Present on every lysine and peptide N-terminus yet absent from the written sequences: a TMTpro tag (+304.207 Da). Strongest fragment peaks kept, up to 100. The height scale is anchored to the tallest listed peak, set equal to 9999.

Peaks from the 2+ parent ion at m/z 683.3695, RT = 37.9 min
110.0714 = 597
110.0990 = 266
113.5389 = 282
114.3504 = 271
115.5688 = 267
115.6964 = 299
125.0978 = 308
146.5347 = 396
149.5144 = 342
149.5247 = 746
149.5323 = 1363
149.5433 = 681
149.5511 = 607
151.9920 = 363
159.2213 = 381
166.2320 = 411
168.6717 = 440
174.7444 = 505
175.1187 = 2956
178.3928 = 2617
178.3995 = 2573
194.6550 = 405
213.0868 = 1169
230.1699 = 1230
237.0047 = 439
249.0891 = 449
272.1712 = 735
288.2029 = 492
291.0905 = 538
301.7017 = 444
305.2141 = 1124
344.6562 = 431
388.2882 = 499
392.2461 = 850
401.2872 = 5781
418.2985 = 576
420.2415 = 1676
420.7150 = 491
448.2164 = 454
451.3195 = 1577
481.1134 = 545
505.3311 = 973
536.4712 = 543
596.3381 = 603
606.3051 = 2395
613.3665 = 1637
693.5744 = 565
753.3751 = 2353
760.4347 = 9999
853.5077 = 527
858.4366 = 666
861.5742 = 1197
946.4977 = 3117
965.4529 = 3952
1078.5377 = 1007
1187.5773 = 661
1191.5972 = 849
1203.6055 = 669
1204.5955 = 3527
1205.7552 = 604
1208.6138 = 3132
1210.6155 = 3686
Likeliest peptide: DADFPDLIR
Conf.: 99%
Molecular formula: C55[13C]7H97N13[15N]2O19
Calculated monoisotopic mass: 1364.7261 Da
Share of listed intensity explained: 50%
Protein: Chromatin structure-remodeling complex subunit RSC2 (RSC2, Q06488)
Location: 214-222
Taxon: Saccharomyces cerevisiae
Neutral mass: 1364.724 Da
Order not fixed by the main ion series: A2-D3, P5-D6
Peak identities:
m/z 175.1187: y1
m/z 288.2029: y2
m/z 401.2872: y3
m/z 613.3665: y5
m/z 760.4347: y6
m/z 946.4977: y8
m/z 420.2415: b1
m/z 606.3051: b3
m/z 753.3751: b4
m/z 965.4529: b6
m/z 1078.5377: b7
m/z 596.3381: y5-NH3
m/z 858.4366: y7-NH3
m/z 392.2461: a1
m/z 213.0868: internal PD
m/z 305.2141: cleaved tag

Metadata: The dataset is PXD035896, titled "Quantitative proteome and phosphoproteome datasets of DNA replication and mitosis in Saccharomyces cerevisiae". Organism of origin: Saccharomyces cerevisiae. Cells harvested by centrifugation, rinsed with 20% TCA, digested, TMT-labelled and multiplexed; proteome and phosphopeptide-enriched fractions analysed on Orbitrap Fusion Lumos and Orbitrap Eclipse. Experimental condition: strain: W303; material: cells; genotype: wild type; medium: YEPD (yeast extract, peptone, glucose); method: TMT isobaric labelling. Enzyme used for proteolysis: trypsin. These are HCD spectra.